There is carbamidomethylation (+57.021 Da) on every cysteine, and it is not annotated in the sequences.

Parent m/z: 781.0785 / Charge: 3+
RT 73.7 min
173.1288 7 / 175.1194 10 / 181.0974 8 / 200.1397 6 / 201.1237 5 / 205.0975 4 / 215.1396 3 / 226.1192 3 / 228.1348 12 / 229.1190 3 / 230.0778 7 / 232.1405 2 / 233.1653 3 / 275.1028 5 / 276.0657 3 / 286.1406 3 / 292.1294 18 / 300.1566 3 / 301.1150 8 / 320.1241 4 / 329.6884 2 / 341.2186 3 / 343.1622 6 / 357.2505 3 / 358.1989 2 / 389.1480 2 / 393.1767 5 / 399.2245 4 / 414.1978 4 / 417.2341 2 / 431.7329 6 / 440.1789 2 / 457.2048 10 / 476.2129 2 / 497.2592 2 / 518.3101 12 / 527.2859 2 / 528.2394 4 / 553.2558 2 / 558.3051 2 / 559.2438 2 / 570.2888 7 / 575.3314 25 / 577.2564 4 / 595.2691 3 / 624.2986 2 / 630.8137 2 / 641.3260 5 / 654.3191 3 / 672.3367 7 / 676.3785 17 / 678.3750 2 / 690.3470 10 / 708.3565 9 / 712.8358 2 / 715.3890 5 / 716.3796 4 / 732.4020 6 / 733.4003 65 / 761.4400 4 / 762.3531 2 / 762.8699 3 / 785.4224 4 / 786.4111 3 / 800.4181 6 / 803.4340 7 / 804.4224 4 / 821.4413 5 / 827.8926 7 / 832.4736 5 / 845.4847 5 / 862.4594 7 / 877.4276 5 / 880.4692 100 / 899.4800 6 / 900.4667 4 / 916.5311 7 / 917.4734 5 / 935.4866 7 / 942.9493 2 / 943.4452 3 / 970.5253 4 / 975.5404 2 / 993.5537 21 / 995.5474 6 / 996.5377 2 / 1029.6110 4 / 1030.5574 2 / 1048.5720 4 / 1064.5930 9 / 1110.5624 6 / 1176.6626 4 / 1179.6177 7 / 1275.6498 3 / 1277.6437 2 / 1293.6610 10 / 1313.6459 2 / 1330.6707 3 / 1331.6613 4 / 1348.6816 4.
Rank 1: YQTTTIININDAIFGTGPFVR
Match confidence: secure, 99%
Modified residues: none; Calculated mass: 2340.2114 Da; Error: +1.0 ppm; Share of listed intensity explained: 71%; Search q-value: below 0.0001; From protein: YtfJ family protein (GPY51_13535, A0A6L9JQ48); Position in protein: 94-114; Neutral mass: 2340.214 Da; Residues whose order the peaks leave open: Y1-Q2, P18-V20
Peak identities: {"y1": 175.12, "internal IN-CO": 200.14, "internal FG": 205.10, "internal TI": 215.14, "internal IN": 228.13, "internal ND": 230.08, "b2-NH3": 275.10, "b2": 292.13, "internal DAI": 300.16, "internal NDA": 301.12, "y6-H2O(2+)": 329.69, "internal IIN": 341.22, "internal IND": 343.16, "y7-H2O(2+)": 358.20, "b3": 393.18, "internal INDA": 414.20, "internal TTTI": 417.23, "y8-H2O(2+)": 431.73, "internal NIND": 457.20, "b4-H2O": 476.21, "y4": 518.31, "y5-NH3": 558.31, "y5": 575.33, "b5": 595.27, "y6": 676.38, "b6-H2O": 690.35, "b6": 708.36, "y7-H2O": 715.39, "y7-NH3": 716.38, "y7": 733.40, "b7-H2O": 803.43, "b7-NH3": 804.42, "b7": 821.44, "y8-H2O": 862.46, "y8": 880.47, "b8-H2O": 917.47, "b8": 935.49, "y9-H2O": 975.54, "y9": 993.55, "b9-H2O": 1030.56, "b9": 1048.57, "y10": 1064.59, "y11": 1179.62, "y12-H2O": 1275.65, "b11": 1277.64, "y12": 1293.66, "b12-H2O": 1330.67, "b12-NH3": 1331.66, "b12": 1348.68}

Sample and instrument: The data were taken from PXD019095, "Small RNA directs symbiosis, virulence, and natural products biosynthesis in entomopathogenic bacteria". The sample under study is from Photorhabdus laumondii. Proteolysis was carried out with trypsin. Tandem mass spectra were obtained on Q Exactive.